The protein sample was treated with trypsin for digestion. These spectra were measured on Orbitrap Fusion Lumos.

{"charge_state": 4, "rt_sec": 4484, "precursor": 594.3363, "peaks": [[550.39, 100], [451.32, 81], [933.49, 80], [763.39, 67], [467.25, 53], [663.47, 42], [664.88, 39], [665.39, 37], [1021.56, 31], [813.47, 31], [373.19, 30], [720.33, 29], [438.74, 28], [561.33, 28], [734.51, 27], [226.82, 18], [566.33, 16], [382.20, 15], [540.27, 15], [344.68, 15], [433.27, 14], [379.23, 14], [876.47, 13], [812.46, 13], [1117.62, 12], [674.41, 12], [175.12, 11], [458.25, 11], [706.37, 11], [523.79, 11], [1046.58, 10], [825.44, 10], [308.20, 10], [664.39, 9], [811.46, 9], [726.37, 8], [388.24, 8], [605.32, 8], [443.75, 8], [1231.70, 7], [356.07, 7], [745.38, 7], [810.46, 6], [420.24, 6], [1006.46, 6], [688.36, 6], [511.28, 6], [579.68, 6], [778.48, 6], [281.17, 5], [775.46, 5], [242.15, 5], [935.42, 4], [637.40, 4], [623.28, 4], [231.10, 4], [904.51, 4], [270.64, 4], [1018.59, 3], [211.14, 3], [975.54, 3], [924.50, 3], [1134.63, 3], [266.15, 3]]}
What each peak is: y(1)+ 175.12, internal-APP 266.15, y(4)++ 270.64, internal-PPL 308.20, b(1)+ 433.27, y(9)++ 511.28, y(4)+ 540.27, b(2)+ 561.33, y(12)++ 664.88, b(3)+ 674.41, y(6)+ 726.37, b(4)+ 775.46, y(7)+ 825.44, b(5)+ 904.51, y(8)+ 924.50, b(6)+ 975.54, a(7)+ 1018.59, y(9)+ 1021.56, b(7)+ 1046.58, y(10)-NH3+ 1117.62, y(10)+ 1134.63, y(11)+ 1231.70
Proposed sequence: (tmtpro)-QQLTEAAPPLPVVSVPHMR (confidence 99%)
PTMs: a TMTpro tag on the N-terminus
Molecular formula: C100[13C]7H177N27[15N]2O29S
Theoretical neutral mass: 2373.3163 Da
Intensity explained: 22%
Bonds covered: 15 of 18
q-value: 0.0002
Residues the ladder does not order: S14-V15, P16-M18
Apparently also in the isolation window: (tmtpro)-DAGGTGLGLAIVK(tmtpro), 3+, precursor 594.03. Ions: y(1)+ 451.32, y(2)+ 550.39, b(4)+ 605.32, y(3)+ 663.47, b(5)+ 706.37, y(4)+ 734.51, b(6)+ 763.39, b(7)+ 876.47, b(8)+ 933.49